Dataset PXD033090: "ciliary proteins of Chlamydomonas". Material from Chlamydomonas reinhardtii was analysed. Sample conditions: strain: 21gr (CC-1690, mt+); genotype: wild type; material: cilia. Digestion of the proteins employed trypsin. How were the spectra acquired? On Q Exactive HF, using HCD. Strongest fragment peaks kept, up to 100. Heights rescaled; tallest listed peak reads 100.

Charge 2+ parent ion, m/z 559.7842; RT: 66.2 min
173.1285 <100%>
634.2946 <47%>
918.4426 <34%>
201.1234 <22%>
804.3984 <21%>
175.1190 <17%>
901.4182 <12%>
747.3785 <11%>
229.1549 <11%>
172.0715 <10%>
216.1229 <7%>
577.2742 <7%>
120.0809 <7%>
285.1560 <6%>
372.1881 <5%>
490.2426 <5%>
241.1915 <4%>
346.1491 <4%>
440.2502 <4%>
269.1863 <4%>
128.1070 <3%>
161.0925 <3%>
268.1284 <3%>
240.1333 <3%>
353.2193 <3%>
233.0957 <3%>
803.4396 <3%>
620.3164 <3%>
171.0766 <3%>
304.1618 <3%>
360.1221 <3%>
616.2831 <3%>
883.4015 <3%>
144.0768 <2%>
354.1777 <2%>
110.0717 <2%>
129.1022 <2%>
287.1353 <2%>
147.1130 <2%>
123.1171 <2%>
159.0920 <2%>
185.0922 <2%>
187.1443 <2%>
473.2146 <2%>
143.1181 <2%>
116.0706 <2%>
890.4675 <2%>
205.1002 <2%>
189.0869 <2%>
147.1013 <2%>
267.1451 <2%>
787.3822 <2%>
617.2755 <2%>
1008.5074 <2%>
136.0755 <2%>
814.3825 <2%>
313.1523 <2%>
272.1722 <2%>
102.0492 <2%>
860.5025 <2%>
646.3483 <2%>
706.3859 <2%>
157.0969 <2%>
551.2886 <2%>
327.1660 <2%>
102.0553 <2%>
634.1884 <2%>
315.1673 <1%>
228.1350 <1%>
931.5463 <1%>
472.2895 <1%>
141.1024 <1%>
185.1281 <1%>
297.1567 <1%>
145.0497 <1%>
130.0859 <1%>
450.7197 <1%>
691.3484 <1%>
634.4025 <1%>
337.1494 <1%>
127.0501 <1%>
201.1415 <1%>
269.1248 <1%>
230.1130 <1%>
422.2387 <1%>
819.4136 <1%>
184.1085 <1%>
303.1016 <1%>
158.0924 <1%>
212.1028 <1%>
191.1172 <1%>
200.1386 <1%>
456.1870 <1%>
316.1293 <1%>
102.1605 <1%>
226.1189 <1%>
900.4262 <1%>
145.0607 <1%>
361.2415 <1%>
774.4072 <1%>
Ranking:
* SLNGLGSWER [99%]
Elemental formula: C48H75N15O16
Monoisotopic mass: 1117.5516 Da
Matched intensity: 68%
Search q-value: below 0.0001
Protein match: Uncharacterized protein (CHLRE_08g375050v5, A8IZF3)
Protein positions: 243-252
Residues whose order the peaks leave open: S1-L2
Peak labels:
imm(E)	102.06
internal GS-18	127.05
internal NG-28	144.08
internal GS	145.06
y1-17	158.09
imm(W)	159.09
internal NG	172.07
a2	173.13
y1	175.12
internal LN-28	200.14
b2	201.12
internal LN	228.14
internal LNG	285.16
y2-17	287.14
b3-18	297.16
y2	304.16
b3	315.17
internal WE	316.13
b4-18	354.18
b4	372.19
y8-18^2	450.72
y3-17	473.21
y3	490.24
y4	577.27
y5-18	616.28
y5	634.29
y6	747.38
y7	804.40
y8-18	900.43
y8-17	901.42
y8	918.44